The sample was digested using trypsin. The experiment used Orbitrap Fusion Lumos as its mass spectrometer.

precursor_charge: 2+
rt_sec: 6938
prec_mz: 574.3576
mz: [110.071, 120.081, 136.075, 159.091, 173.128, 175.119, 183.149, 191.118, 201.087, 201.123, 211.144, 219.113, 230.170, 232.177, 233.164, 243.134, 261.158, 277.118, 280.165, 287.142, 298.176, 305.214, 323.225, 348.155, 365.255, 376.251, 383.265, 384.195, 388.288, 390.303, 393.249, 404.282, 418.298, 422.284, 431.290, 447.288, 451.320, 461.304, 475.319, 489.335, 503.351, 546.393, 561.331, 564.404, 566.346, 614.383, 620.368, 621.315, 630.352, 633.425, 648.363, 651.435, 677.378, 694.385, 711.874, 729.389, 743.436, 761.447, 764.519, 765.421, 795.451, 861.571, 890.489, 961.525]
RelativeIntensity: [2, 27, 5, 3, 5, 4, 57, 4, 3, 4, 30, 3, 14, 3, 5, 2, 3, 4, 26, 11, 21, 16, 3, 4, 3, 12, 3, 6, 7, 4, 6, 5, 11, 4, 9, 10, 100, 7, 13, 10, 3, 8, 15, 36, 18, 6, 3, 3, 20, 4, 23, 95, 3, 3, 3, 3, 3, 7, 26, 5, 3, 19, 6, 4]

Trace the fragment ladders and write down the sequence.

Neutral mass 1146.701 Da (precursor m/z 574.3576, 2+).

y series, C-terminal residue first, counted from water plus a proton (19.018):
y1 451.320: +432.302 = K(+304.21)
y2 564.404: +113.084 = L/I
y3 651.435: +87.031 = S
y4 764.519: +113.084 = L/I
y5 861.571: +97.052 = P
Between the last y ion and the whole peptide (MH+): 286.14 = a gap, left open

b series from the N-terminal end, starting value H+ (1.007):
b? 287.142: +286.135 = a gap, left open
b? 384.195: +97.053 = P

These steps get as far as [286.135 Da]PLSLK(+304.21), leaving the gaps open. Leu and Ile weigh the same, so both are written L.

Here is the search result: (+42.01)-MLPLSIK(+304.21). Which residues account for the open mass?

(+42.01)-ML weighs 286.135, for the gap of 286.135.
Peptide mass: 1146.701 Da (calculated).

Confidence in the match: very high
Annotation: internal PLS-H2O (280.165), b2 (287.142), internal PLS (298.176), tag ion (305.214), b3 (384.195), y5-H2O^2 (422.284), y5^2 (431.290), y1 (451.320), y2-H2O (546.393), y2 (564.404), y3-H2O (633.425), y3 (651.435), y4 (764.519), y5 (861.571)